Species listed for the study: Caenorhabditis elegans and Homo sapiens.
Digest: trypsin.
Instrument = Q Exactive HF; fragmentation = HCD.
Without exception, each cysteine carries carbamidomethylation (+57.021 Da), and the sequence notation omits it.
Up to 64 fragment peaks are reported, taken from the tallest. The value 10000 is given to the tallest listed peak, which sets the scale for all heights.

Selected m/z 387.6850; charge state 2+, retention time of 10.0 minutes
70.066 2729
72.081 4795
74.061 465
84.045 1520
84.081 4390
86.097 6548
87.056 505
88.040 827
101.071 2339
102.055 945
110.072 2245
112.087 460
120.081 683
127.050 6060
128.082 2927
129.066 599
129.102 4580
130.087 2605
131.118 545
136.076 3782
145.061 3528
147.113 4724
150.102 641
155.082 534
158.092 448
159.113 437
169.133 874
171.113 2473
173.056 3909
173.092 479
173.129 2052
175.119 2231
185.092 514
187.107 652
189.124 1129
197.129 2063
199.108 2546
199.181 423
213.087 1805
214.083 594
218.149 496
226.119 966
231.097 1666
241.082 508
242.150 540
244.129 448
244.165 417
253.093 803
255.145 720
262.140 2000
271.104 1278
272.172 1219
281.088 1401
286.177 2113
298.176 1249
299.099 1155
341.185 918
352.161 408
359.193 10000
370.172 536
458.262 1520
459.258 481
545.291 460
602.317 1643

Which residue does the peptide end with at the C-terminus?
K = lysine.

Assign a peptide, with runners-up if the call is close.
GDGSVPDK
Certainty: 99%

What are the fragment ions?
359.193  y3
72.081  imm V
147.113  y1
129.102  y1-H2O
84.081  imm K-NH3
173.056  b2
145.061  a2
70.066  imm P
130.087  y1-NH3
262.140  y2
602.317  y6
458.262  y4
299.099  b4-H2O
341.185  y3-H2O
88.040  imm D
545.291  y5
244.129  y2-H2O

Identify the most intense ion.
m/z 359.193 represents y3, namely the last 3 residues (PDK), charge 1+.